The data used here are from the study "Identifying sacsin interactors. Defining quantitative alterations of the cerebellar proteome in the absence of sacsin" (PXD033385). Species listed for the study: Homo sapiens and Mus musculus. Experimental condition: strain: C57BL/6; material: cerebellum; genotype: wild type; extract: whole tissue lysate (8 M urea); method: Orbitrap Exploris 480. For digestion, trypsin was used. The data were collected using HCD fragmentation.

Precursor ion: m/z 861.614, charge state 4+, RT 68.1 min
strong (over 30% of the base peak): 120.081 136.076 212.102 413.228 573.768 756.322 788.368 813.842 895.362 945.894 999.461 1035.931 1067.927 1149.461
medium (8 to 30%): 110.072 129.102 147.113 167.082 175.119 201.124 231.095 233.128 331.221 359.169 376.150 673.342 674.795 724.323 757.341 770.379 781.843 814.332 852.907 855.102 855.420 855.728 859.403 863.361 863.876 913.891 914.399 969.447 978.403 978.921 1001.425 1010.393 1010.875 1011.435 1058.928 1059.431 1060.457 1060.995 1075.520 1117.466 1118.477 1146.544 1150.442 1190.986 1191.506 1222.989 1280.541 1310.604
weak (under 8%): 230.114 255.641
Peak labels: {"y1": 175.119, "y2": 331.221, "y11 2+": 674.795, "y12 2+": 756.322, "y13 2+": 813.842, "y14 2+": 895.362, "y15 2+": 945.894, "y17 2+": 1067.927, "y18 2+": 1149.461, "y19 2+": 1222.989, "b4": 413.228, "b5 2+": 255.641, "b6": 673.342, "b7": 788.368, "b9": 999.461, "b10": 1146.544, "b10 2+": 573.768, "y12-CH4SO 2+": 724.323, "y13-CH4SO 2+": 781.843, "y15-CH4SO 2+": 913.891, "y16-H2O 2+": 1001.425, "y17-CH4SO 2+": 1035.931, "y17-H2O 2+": 1058.928, "y17-NH3 2+": 1059.431, "y18-CH4SO 2+": 1117.466, "internal-PN": 212.102, "internal-PNF": 359.169, "internal-PYD": 376.150, "imm(F)": 120.081, "imm(Y)": 136.076, "y15-CH4SO 2+ M+1": 914.399}
Sequences that fit: {"GRAQPYDPNFYDETYDYGGFTM(ox)MFDDRR": 0.50, "GRAQPYDPNFYDETYDYGGFTMM(ox)FDDRR": 0.50}
Too few site-determining ions to place the modification firmly.
Precursor neutral mass: 3442.427 Da